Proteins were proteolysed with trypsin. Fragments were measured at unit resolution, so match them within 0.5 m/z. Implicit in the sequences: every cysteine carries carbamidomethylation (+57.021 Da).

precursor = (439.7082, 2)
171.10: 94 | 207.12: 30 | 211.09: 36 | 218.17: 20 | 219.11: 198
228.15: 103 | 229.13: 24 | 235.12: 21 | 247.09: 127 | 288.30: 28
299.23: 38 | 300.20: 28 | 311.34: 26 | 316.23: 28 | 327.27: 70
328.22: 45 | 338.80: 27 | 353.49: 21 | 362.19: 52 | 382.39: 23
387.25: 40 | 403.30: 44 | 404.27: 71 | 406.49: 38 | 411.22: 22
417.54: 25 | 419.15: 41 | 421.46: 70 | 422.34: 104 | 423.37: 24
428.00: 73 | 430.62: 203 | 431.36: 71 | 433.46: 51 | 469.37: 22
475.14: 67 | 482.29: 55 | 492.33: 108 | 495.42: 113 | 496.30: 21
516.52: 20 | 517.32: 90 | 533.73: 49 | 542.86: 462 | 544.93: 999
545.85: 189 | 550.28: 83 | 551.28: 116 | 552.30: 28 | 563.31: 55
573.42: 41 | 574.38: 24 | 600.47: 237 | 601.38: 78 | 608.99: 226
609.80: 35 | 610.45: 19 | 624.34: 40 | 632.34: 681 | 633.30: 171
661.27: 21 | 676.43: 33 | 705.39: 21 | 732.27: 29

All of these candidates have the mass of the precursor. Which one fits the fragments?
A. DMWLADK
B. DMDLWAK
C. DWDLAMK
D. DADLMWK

B. Match counts for b and y ions: 7 for A, 11 for B, 4 for C and 3 for D.

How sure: secure
Fragment annotation: 218.17 y2+; 404.27 y3+; 517.32 y4+; 632.34 y5+; 247.09 b2+; 362.19 b3+; 475.14 b4+; 661.27 b5+; 732.27 b6+; 387.25 y3-NH3+; 219.11 a2+; 430.62 parent-H2O++; 633.30 y5+ M+1